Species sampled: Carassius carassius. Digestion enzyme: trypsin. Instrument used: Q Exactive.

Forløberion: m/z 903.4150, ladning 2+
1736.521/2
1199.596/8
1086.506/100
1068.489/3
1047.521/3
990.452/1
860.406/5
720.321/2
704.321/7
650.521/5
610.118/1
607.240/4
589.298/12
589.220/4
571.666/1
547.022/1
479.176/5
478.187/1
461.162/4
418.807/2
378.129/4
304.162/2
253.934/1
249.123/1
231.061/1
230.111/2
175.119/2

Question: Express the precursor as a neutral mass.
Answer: A neutral mass of 1804.815 Da follows from (m/z − 1.00728) × 2.

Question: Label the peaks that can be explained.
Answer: 175.119 y1 +R, 304.162 y2 +E, 589.298 y5 +GVE, 704.321 y6 +N[Deamidated], 860.406 y8 +GV, 1086.506 y10 +PE, 1199.596 y11 +I, 231.061 b2 +DD, 378.129 b3 +F, 479.176 b4 +T, 607.240 b5 +Q, 720.321 b6 +I, 1068.489 y10-H2O, 461.162 b4-H2O, 589.220 b5-H2O, 230.111 int(TQ), 249.123 int(FT)

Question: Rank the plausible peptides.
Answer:
#1 DDFTQIPEGVN[Deamidated]GVEER, probability 0.99

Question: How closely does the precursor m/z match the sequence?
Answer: m/z (calc) = 903.4130; error = +2.2 ppm.

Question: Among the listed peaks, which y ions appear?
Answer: y1, y2, y5, y6, y8, y10 and y11.